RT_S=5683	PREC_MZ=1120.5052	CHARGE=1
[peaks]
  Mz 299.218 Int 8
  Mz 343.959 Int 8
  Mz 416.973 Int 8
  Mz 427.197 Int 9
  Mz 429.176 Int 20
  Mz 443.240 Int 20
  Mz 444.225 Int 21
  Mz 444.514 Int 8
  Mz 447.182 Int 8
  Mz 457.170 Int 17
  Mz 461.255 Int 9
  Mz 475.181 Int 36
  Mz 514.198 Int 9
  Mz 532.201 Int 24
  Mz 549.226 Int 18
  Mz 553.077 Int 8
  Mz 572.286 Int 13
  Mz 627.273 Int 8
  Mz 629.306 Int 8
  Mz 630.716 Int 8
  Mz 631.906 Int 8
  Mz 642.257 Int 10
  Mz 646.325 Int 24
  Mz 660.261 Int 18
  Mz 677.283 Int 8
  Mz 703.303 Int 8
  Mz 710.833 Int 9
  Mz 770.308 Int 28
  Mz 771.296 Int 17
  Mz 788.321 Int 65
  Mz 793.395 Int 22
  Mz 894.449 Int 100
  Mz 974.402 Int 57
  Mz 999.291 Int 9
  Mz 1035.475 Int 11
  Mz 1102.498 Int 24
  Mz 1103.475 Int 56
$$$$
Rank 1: [-17.0265]-QDTFGQQWK
Chance of being right: 99%
Other contenders: none
Modified residues: cyclisation to pyroglutamate on the N-terminus; Theoretical neutral mass: 1119.4985 Da; Error: -0.5 ppm; Bond coverage: 7 of 8; Source protein: Heterogeneous nuclear ribonucleoprotein Q (SYNCRIP, O60506); Residues: 615-623; Organism: Homo sapiens; Measured neutral mass: 1119.498 Da; Stretches of unproven order: Q1-D2
Fragment assignments:
* 461.255 = y3
* 646.325 = y5
* 793.395 = y6
* 894.449 = y7
* 475.181 = b4
* 532.201 = b5
* 660.261 = b6
* 788.321 = b7
* 974.402 = b8
* 443.240 = y3-18
* 572.286 = y4-17
* 629.306 = y5-17
* 457.170 = b4-18
* 514.198 = b5-18
* 642.257 = b6-18
* 770.308 = b7-18
* 771.296 = b7-17
* 1102.498 = p-18
* 1103.475 = p-17

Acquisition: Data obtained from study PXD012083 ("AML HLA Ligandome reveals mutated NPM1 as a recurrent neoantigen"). This one is from Homo sapiens. Cell lysis, HLA class I capture with W6/32 or HLA-DR capture with L243 on Protein A Sepharose, acetic acid elution, MWCO filtration, C18 StageTip desalting; nanoLC-MS/MS on in-house C18 columns, Orbitrap Elite (patients) or Fusion Lumos (cell lines). Conditions of this sample: material: peripheral blood mononuclear cells; clinical group: acute myeloid leukemia; extract: HLA-bound peptides (immunoprecipitation). Protease digestion: not performed. The method of fragmentation was CID.